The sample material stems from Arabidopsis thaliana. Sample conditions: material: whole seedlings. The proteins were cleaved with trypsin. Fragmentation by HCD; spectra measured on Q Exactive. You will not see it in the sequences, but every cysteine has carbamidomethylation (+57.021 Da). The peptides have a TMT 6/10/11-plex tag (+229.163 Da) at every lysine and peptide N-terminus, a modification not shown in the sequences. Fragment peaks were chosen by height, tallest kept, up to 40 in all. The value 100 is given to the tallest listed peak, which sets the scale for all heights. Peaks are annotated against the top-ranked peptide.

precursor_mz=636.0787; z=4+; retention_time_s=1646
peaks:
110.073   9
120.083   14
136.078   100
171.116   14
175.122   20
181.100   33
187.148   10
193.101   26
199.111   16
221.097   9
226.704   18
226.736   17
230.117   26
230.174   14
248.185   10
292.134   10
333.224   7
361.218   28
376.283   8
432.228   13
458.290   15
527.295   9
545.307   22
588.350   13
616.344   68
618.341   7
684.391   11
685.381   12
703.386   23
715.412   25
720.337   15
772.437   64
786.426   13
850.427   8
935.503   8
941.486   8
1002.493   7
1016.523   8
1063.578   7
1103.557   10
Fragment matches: 175.122 is y1 +R, 432.228 is y3 +QE, 703.386 is y6 +GTL, 850.427 is y7 +M[+15.9949], 361.218 is b1 +M, 545.307 is b3 +PS, 616.344 is b4 +A, 715.412 is b5 +V, 772.437 is b6 +G, 935.503 is b7 +Y, 685.381 is y6-H2O, 786.426 is y7-CH4SO, 1016.523 is y9-CH4SO, 1103.557 is y10-CH4SO, 527.295 is b3-H2O, 333.224 is a1, 588.350 is a4, 171.116 is internal AV, 181.100 is internal PT-H2O, 193.101 is internal GY-CO, 199.111 is internal PT, 221.097 is internal GY, 292.134 is internal YQ, 136.078 is imm. Y, 230.174 is intact tag
Best hit: MPSAVGYQPTLSTEM[+15.9949]GTLQER
Confidence in the match: 0.99
Formula: C105[13C]4H178N27[15N]O37S2
Calculated mass: 2540.2454 Da
Backbone bonds with an ion: 10 of 20
From protein: ATP synthase subunit beta, chloroplastic (atpB, P19366)
Neutral mass: 2540.286 Da
Stretches of unproven order: P2-S3, Q8-E14, G16-L18, Q19-E20